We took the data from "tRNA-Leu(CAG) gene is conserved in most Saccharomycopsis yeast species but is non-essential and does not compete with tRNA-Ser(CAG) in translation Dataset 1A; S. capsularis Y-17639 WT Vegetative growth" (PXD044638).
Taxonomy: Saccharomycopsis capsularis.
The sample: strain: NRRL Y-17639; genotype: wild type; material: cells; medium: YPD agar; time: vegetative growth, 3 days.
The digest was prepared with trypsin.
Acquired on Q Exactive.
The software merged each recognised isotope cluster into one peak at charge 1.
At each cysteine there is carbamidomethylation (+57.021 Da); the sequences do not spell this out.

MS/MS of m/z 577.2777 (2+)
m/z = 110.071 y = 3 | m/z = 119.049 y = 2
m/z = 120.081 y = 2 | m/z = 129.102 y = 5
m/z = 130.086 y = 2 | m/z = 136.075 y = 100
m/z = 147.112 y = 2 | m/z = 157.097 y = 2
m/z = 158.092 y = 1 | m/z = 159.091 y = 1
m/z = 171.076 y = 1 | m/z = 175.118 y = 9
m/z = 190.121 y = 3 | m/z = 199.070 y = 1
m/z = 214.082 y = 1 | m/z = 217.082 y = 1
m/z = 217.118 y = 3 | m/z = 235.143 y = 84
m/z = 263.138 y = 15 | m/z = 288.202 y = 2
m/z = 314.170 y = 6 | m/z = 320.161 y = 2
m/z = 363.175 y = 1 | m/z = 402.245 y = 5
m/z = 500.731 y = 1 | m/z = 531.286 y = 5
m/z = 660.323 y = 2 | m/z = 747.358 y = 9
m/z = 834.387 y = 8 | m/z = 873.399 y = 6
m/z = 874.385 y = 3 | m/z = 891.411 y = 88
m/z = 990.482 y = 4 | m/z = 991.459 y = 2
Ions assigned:
175.118 y(1)
288.202 y(2)
402.245 y(3)
531.286 y(4)
660.323 y(5)
747.358 y(6)
834.387 y(7)
891.411 y(8)
990.482 y(9)
263.138 b(2)
320.161 b(3)
158.092 y(1)-NH3
873.399 y(8)-H2O
874.385 y(8)-NH3
235.143 a(2)
129.102 internal-VG-CO
157.097 internal-VG
199.070 internal-SE-H2O
217.082 internal-SE
136.075 imm(Y)
Call: YVGSSEENIR - 99%
Modified residues: none; Theoretical neutral mass: 1152.5411 Da; Precursor error: -0.2 ppm; Cleavages seen: 9 of 9; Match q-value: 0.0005; Source protein: Vesicular-fusion protein SEC18 (DASC09_009530, A0AAV5QHJ7); Measured neutral mass: 1152.541 Da; Residues the ladder does not order: none